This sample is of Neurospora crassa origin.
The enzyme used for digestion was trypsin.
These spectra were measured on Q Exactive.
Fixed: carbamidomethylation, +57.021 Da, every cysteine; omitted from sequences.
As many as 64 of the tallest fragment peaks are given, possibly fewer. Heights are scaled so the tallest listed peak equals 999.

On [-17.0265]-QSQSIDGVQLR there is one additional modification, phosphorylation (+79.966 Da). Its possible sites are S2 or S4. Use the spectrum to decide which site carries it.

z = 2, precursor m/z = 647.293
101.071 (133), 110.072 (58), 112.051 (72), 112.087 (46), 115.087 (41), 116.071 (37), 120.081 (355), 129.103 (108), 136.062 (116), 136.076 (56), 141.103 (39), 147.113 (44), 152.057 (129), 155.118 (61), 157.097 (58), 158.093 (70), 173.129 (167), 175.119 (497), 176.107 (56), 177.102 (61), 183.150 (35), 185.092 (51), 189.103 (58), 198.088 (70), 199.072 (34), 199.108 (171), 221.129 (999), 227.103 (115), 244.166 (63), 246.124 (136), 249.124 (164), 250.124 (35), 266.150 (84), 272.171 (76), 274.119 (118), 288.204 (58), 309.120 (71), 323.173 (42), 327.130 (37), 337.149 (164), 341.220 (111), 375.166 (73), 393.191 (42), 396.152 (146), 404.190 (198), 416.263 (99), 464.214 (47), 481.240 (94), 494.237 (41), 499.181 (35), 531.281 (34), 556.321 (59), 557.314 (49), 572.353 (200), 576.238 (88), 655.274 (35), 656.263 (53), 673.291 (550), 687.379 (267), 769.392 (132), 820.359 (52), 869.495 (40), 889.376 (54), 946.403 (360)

With the modification on S4 there is a fit to b2 at 199.072 and b3 at 327.130; with it on S2 there is not. S4 is the modified position, so the peptide reads [-17.0265]-QSQS[+79.9663]IDGVQLR.

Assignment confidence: 99%
Fragment matches: 101.071 -> imm Q, 112.087 -> imm R-NH3, 158.093 -> y1-NH3, 175.119 -> y1, 199.072 -> b2, 288.204 -> y2, 309.120 -> b3-H2O, 327.130 -> b3, 396.152 -> b4-H3PO4, 416.263 -> y3, 572.353 -> y5, 687.379 -> y6